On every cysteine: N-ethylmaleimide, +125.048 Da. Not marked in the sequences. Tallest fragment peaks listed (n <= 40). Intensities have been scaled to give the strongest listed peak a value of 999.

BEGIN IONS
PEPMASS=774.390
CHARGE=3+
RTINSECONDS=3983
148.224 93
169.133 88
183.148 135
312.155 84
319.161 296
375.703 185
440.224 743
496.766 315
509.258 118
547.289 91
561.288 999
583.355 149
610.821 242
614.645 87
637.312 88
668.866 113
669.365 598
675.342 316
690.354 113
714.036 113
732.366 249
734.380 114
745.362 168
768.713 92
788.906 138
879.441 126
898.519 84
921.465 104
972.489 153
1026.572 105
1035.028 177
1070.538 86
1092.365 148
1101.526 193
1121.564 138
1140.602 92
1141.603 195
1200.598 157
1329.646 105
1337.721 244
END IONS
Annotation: y7 at 745.362; y9 +NL at 972.489; y10 +E at 1101.526; y11 +V at 1200.598; y12 +E at 1329.646; b4 at 509.258; b5 +Q at 637.312; b5(2+) at 319.161; b6(2+) +L at 375.703; b7 +E at 879.441; b7(2+) at 440.224; b8(2+) +L at 496.766; b9 +E at 1121.564; b9(2+) at 561.288; b10(2+) +V at 610.821; b11(2+) +E at 675.342; b12(2+) +N at 732.366; b13(2+) +L at 788.906; b16(2+) +GAH at 921.465; b18(2+) +LN at 1035.028; b19(2+) +A at 1070.538; prec-NH3(3+) at 768.713
Plausible peptides:
* RSQHQLELEVENLGAHLNAY [0.99]
PTMs: none
Elemental formula: C100H157N31O33
Explained intensity: 66%
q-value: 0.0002
Order taken from the database: R1-H4, G14-H16, L17-N18

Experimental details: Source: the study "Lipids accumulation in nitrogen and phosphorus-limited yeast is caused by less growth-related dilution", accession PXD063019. Organisms in this study: Yarrowia lipolytica and Rhodotorula toruloides. Recorded for this sample: strain: IFO0880; material: cells; method: label-free data-dependent acquisition, Orbitrap Fusion Lumos. The protein sample was treated with trypsin for digestion. Acquired with HCD fragmentation.